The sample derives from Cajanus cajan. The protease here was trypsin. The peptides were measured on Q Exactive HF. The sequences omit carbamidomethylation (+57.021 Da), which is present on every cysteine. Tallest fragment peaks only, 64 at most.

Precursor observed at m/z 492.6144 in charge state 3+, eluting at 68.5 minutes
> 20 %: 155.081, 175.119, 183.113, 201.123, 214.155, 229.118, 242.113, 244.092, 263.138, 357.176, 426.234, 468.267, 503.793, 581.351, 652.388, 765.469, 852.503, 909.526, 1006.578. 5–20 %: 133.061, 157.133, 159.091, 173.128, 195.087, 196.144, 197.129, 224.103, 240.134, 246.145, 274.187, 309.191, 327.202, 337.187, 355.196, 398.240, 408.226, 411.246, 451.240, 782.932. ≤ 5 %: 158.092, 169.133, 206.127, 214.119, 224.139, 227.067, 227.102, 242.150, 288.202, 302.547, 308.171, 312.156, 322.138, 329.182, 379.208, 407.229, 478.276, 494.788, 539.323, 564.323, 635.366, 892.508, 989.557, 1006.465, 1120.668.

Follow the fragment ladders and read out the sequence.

A precursor at m/z 492.6144 with charge 3+ means a neutral mass of 1474.821 Da.

From a start of water plus a proton (19.018), the y ions read from the C-terminal end:
y1 175.119: +156.101 = R
y2 274.187: +99.068 = V
y3 411.246: +137.059 = H
y4 468.267: +57.021 = G
y5 581.351: +113.084 = L/I
y6 652.388: +71.037 = A
y7 765.469: +113.081 = L/I
y8 852.503: +87.034 = S
y9 909.526: +57.023 = G
y10 1006.578: +97.052 = P
Intact peptide (MH+) less the final y ion: 469.25 = unidentified residues

Series: b; read from: N-terminus; start: a proton (1.007):
b2 229.118: +228.111 = a gap that could be D + L/I, or E + V, or M + P
b3 357.176: +128.058 = Q

Given the precursor mass, the b ion at 357.176 and the y ion at 1006.578 break bonds that are 113.08 apart: L/I

So far the sequence reads [228.111 Da]QLPGSLALGHVR, with masses in place of the unread parts. L is written for L/I.

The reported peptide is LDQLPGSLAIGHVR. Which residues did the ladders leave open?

The gap of 228.111 is LD, calculated 228.111.
Its calculated mass is 1474.826 Da, and the precursor gives 1474.821.

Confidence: 0.99
Ions assigned: 652.39 is y6, 468.27 is y4, 1006.58 is y10, 909.53 is y9, 581.35 is y5, 244.09 is internal-DQ, 242.11 is internal-PGS, 357.18 is b3, 852.50 is y8, 503.79 is y10²⁺, 175.12 is y1, 229.12 is b2, 155.08 is internal-PG, 201.12 is a2, 765.47 is y7, 214.16 is internal-QL-CO, 426.23 is internal-PGSLA, 224.10 is internal-PGS-H2O, 411.25 is y3, 274.19 is y2, 355.20 is internal-LPGS, 451.24 is y4-NH3, 195.09 is internal-GH, 242.15 is internal-QL, 329.18 is a3, 989.56 is y10-NH3, 564.32 is y5-NH3, 206.13 is y3²⁺, 158.09 is y1-NH3, 379.21 is internal-AIGH, 494.79 is y10-H2O²⁺, 308.17 is internal-IGH, 635.37 is y6-NH3